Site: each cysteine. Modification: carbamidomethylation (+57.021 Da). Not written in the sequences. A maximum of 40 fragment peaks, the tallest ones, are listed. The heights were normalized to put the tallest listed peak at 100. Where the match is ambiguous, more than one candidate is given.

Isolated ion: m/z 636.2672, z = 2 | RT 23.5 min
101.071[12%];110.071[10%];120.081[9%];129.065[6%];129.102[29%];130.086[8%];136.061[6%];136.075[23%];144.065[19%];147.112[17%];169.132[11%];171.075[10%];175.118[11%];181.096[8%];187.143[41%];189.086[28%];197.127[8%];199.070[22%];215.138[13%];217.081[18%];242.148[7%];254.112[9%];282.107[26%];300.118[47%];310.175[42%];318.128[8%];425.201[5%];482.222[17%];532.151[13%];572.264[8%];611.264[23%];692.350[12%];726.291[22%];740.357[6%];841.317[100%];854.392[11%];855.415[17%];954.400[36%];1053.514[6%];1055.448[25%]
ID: DTTIDDEGDYK - 0.99
Modifications: none
Molecular formula: C52H78N12O25
Theoretical neutral mass: 1270.5201 Da
Precursor mass error: -0.2 ppm
Source protein: Titin-like isoform X3 (LOC116288075, A0A6P8HDK5)
Observed mass: 1270.520 Da
Residues the ladder does not order: D1-T2
Assignments:
129.102 → y1-H2O+
130.086 → y1-NH3+
136.075 → Imm-Y
147.112 → y1+
187.143 → TI-CO internal
189.086 → a2+
197.127 → TI-H2O internal
199.070 → b2-H2O+
215.138 → TI internal
217.081 → b2+
300.118 → b3-H2O+
310.175 → y2+
318.128 → b3+
425.201 → y3+
482.222 → y4+
611.264 → y5+
726.291 → y6+
841.317 → y7+
954.400 → y8+
1055.448 → y9+

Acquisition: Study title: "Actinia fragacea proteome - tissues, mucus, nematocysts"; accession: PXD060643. The biological source of the sample is Actinia fragacea. Experimental condition: extract: SDT buffer protein extract, trypsin digest. Protein cleavage by trypsin. Run on Q Exactive HF.